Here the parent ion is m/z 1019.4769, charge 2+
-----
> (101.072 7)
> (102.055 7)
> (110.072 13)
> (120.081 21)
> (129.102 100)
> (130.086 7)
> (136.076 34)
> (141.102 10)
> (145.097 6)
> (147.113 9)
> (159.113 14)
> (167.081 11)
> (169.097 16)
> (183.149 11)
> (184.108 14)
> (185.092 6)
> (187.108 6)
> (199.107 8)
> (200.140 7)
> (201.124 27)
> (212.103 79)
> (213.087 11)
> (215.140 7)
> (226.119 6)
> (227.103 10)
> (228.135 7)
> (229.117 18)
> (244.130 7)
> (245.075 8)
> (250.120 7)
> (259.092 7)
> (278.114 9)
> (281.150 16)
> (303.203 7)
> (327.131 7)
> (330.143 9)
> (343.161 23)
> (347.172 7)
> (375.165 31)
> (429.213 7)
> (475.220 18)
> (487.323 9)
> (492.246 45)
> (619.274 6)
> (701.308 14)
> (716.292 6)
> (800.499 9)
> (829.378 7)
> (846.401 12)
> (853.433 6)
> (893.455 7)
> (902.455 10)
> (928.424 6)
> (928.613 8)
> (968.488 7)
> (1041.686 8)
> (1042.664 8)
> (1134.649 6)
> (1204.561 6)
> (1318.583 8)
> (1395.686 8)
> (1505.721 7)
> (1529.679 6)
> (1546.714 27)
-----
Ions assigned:
102.055,immonium E
120.081,immonium F
136.076,immonium Y
201.124,a2
229.117,b2
281.150,y2
327.131,internal DPN
343.161,b3
375.165,internal PNY
475.220,y4-17
492.246,y4
619.274,b5
716.292,b6-17
829.378,b7-17
846.401,b7
1318.583,b12
1529.679,b14-17
1546.714,b14
Peptide call: DLNFENLKGGDDLDPNYV
Confidence: fairly high, 90%
Could also be: none
Molecular formula: C89H132N22O33; Precursor error: +3.2 ppm; Protein match: creatine kinase (C7ASM1)

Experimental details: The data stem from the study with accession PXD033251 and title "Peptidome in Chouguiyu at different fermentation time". Sample organism: Siniperca chuatsi. The sample: material: fermented fish (Chouguiyu); treatment: spontaneous fermentation; time: 8 days fermentation; extract: peptide extract (0.01 M HCl, ethanol deproteinised). No enzymatic digestion preceded the measurement of these peptides. How were the spectra acquired? On Q Exactive HF, using HCD.